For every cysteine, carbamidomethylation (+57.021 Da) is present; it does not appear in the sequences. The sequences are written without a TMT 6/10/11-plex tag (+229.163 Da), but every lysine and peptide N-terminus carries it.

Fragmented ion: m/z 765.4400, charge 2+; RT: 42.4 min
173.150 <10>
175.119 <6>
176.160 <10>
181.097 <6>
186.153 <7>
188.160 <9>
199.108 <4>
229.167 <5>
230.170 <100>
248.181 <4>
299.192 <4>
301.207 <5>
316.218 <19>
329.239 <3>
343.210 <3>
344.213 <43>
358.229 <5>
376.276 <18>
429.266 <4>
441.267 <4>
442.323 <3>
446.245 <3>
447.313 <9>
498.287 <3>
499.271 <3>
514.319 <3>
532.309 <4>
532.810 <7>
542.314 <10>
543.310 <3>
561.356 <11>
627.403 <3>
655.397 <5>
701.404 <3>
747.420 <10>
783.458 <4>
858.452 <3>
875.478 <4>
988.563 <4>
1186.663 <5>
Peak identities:
int(PT-H2O)	181.097
int(PT)	199.108
tag ion	230.170
a1	316.218
b1	344.213
y1	376.276
b2	441.267
y2	447.313
a3	514.319
b3	542.314
y3	561.356
a4	627.403
b4	655.397
y5	747.420
b5	783.458
y6-NH3	858.452
y6	875.478
y7	988.563
y9	1186.663
What it could be:
- NPTLQGENAK: 99%
Mods: only the fixed ones
Elemental formula: C60[13C]8H114N16[15N]2O21
Share of listed intensity explained: 71%
Measured neutral mass: 1528.865 Da

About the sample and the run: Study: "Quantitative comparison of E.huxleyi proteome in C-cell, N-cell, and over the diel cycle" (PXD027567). The analysed material came from Emiliania huxleyi. Digestion protease: trypsin. The spectra come from Q Exactive HF, and fragmentation was by HCD.